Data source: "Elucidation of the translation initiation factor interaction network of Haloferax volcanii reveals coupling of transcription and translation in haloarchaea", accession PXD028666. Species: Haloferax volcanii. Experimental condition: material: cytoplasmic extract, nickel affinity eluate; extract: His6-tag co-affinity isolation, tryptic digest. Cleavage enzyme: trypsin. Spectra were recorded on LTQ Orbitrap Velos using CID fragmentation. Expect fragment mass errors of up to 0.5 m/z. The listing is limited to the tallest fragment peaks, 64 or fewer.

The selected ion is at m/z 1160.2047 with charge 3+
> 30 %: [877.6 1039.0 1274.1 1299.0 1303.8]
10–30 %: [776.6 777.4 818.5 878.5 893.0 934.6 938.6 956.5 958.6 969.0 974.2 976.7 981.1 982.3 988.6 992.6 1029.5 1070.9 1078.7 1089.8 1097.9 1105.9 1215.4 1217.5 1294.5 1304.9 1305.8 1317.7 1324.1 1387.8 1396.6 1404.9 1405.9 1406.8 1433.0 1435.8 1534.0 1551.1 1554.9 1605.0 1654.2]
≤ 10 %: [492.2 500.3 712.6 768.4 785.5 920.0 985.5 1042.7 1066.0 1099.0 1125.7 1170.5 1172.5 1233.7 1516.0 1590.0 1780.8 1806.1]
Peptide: SERTAATTDPDATDAADDAAQTPTEVTSGSTAVVR, 90%
Modified residues: none | Formula: C139H228N42O62 | Cleavages seen: 10 of 34 | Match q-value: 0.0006 | Measured neutral mass: 3477.592 Da
Ions assigned: [(776.6, "y8"), (877.6, "y9"), (976.7, "y10"), (1303.8, "y13"), (1404.9, "y14"), (988.6, "y20++"), (818.5, "b8"), (1317.7, "b13"), (938.6, "b19++"), (974.2, "b20++"), (1387.8, "y14-NH3"), (878.5, "y9 13C"), (1304.9, "y13 13C"), (1405.9, "y14 13C")]